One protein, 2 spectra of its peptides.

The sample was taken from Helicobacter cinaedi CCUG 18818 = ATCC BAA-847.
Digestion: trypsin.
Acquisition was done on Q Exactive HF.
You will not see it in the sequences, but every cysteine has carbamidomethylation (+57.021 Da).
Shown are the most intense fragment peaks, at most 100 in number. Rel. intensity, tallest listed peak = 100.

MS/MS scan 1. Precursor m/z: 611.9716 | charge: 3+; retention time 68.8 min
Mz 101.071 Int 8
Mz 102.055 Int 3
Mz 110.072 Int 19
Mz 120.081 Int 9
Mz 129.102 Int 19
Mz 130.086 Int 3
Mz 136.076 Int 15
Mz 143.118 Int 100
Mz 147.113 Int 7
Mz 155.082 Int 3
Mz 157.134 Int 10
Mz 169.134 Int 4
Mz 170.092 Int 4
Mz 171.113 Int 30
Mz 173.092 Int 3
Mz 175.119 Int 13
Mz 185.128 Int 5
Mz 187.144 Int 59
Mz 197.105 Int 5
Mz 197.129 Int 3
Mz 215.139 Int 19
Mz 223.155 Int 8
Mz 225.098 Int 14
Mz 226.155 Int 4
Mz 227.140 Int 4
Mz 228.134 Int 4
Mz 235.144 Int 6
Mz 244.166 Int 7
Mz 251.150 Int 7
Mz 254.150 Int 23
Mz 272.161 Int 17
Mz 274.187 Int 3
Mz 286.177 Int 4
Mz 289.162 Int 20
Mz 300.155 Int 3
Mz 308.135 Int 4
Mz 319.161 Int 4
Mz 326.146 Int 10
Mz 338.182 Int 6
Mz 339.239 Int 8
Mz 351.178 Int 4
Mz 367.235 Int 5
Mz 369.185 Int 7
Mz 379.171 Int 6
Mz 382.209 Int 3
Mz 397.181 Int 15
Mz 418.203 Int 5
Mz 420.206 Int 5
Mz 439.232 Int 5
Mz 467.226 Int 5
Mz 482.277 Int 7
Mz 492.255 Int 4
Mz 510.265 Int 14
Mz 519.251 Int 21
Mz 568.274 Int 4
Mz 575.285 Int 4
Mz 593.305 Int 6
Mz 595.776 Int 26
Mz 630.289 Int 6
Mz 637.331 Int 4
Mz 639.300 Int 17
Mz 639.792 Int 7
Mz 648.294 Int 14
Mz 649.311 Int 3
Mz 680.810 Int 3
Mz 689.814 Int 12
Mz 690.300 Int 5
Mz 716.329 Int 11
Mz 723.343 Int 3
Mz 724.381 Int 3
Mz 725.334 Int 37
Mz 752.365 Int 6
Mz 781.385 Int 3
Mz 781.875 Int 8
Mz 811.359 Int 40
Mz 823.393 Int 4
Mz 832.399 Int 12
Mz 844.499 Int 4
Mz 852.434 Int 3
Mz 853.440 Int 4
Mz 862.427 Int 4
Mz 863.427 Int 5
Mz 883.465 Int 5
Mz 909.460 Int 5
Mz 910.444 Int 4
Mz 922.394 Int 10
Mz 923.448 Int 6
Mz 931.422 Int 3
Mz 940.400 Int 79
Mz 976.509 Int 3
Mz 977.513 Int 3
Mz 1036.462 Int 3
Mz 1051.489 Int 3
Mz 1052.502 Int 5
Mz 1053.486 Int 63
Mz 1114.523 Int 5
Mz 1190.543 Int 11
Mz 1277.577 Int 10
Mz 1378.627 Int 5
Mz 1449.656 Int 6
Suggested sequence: GITIATSHIEYETENR
Confidence: 0.99
Ion assignments: a2 = 143.118 | y7 = 940.400 | y8 = 1053.486 | int. IT-CO = 187.144 | y6 = 811.359 | y12++ = 725.334 | b2 = 171.113 | y9++ = 595.776 | b3-H2O = 254.150 | y4 = 519.251 | y2 = 289.162 | imm H = 110.072 | int. IT = 215.139 | b3 = 272.161 | imm Y = 136.076 | y6-H2O++ = 397.181 | int. SH = 225.098 | y5 = 648.294 | y1 = 175.119 | y14++ = 832.399 | y11++ = 689.814 | y9 = 1190.543 | y12-H2O++ = 716.329 | y7-H2O = 922.394 | y10 = 1277.577 | int. IA-CO = 157.134 | int. TSH = 326.146 | y13++ = 781.875 | int. HI-CO = 223.155 | int. HI = 251.150 | a3 = 244.166 | int. SHI = 338.182 | y12 = 1449.656 | y5-H2O = 630.289 | y11 = 1378.627 | int. SHIE = 467.226 | int. IA = 185.128 | y3 = 418.203 | int. SH-CO = 197.105 | int. TSHI = 439.232 | b4-H2O = 367.235 | int. TIA = 286.177 | y14-H2O++ = 823.393 | int. TSH-H2O = 308.135 | imm E = 102.055 | b8-H2O++ = 382.209 | int. IT-H2O = 197.129 | int. AT-H2O = 155.082 | int. AT = 173.092 | y11-H2O++ = 680.810 | y8-NH3 = 1036.462

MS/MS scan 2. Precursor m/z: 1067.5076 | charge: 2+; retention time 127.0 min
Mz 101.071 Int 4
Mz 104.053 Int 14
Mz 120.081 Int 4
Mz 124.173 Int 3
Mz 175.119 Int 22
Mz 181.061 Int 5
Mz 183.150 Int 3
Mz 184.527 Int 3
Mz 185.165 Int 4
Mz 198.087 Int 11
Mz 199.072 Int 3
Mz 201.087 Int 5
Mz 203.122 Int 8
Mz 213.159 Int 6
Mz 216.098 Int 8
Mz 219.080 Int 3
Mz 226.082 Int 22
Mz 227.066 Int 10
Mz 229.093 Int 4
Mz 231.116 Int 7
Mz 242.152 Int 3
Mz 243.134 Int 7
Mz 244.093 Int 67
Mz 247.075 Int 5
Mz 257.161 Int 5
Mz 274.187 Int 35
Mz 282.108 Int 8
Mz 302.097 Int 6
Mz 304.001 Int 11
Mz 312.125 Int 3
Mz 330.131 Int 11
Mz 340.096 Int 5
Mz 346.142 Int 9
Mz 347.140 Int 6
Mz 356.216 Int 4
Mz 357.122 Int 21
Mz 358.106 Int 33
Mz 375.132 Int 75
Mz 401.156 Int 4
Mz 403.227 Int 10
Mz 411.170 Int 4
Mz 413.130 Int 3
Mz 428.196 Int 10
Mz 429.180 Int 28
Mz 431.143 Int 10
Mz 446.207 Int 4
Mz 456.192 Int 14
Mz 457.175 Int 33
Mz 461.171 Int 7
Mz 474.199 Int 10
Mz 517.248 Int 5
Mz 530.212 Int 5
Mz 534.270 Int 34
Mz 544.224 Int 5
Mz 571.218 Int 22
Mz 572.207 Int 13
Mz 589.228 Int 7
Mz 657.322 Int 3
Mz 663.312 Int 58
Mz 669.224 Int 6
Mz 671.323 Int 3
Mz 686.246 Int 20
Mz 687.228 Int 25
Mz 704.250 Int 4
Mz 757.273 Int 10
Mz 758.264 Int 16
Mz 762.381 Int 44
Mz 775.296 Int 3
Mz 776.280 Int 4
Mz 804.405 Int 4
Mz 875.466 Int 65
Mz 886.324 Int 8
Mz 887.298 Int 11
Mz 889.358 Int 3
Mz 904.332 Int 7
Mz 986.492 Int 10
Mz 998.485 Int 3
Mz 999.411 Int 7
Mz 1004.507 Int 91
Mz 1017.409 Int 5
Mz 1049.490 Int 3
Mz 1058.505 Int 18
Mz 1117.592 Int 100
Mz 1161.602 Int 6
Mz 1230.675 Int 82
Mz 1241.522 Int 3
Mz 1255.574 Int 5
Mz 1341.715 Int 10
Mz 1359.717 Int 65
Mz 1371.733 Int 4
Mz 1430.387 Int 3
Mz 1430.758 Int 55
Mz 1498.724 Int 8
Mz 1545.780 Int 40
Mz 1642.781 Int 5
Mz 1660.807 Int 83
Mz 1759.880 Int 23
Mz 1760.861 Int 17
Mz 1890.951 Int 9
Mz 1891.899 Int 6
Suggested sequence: QDMVDDAELLELVEMEVR
Confidence: 0.99
Ion assignments: y9 = 1117.592 | y8 = 1004.507 | y14 = 1660.807 | y10 = 1230.675 | b3 = 375.132 | b2 = 244.093 | y11 = 1359.717 | y7 = 875.466 | y5 = 663.312 | y12 = 1430.758 | y6 = 762.381 | y13 = 1545.780 | y2 = 274.187 | y4 = 534.270 | b4-NH3 = 457.175 | b3-NH3 = 358.106 | b6-NH3 = 687.228 | y15 = 1759.880 | b2-H2O = 226.082 | b5-H2O = 571.218 | y1 = 175.119 | b3-H2O = 357.122 | b6-H2O = 686.246 | precursor-H2O++ = 1058.505 | b7-NH3 = 758.264 | imm M = 104.053 | b4-H2O = 456.192 | b5-NH3 = 572.207 | int. VDD = 330.131 | y11-H2O = 1341.715 | y8-H2O = 986.492 | b2-NH3 = 227.066 | y3 = 403.227 | b4 = 474.199 | int. DDAE = 431.143 | int. DMV = 346.142 | a2 = 216.098 | b8-H2O = 886.324 | int. MV-CO = 203.122 | b8 = 904.332 | int. EL = 243.134 | b9-H2O = 999.411 | int. MV = 231.116 | int. DMVD = 461.171 | b5 = 589.228 | int. DDA = 302.097 | a3 = 347.140 | int. LV = 213.159 | int. DM = 247.075 | b9 = 1017.409 | int. AE = 201.087 | y2-NH3 = 257.161 | y4-NH3 = 517.248 | int. LV-CO = 185.165 | a1 = 101.071 | b6 = 704.250 | int. ELL = 356.216 | a4 = 446.207 | int. DM-CO = 219.080 | b7 = 775.296

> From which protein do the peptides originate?
Elongation factor Tu (tuf, A0AAI8QHM7).

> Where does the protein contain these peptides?
GITIATSHIEYETENR (60-75), QDMVDDAELLELVEMEVR (138-155).

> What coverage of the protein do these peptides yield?
34/399 residues (9%).